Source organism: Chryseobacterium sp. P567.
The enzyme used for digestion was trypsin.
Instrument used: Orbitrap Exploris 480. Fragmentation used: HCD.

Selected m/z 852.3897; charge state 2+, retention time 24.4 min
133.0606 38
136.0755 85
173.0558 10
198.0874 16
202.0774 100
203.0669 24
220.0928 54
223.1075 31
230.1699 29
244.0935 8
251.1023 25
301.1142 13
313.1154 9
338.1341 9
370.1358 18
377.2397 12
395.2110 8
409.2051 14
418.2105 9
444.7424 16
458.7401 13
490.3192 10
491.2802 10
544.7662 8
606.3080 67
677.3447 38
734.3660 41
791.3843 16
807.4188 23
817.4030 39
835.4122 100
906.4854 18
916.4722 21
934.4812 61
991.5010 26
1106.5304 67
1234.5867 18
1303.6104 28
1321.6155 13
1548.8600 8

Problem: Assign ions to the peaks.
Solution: 133.06: y1; 136.08: imm. Y; 173.06: int GD; 203.07: y2-NH3; 220.09: y2; 223.11: int SY-CO; 230.17: whole tag; 244.09: int DQ; 251.10: int SY; 301.11: int NDA; 338.13: int SYS; 377.24: b1; 491.28: b2; 606.31: b3; 677.34: b4; 734.37: b5; 807.42: a6; 817.40: b6-H2O; 835.41: b6; 906.49: a7; 916.47: b7-H2O; 934.48: b7; 991.50: b8; 1106.53: b9; 1234.59: b10; 1303.61: b11-H2O; 1321.62: b11

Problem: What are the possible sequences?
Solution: [TMT6plex]-FNDAGTVGDQSYSN
Assignment confidence: 0.99

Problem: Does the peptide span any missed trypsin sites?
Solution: Count: 0.

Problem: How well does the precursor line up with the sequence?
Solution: Compared with the calculated m/z (852.3892), the error amounts to +0.6 ppm.

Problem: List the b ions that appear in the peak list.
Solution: b1, b2, b3, b4, b5, b6, b7, b8, b9, b10 and b11.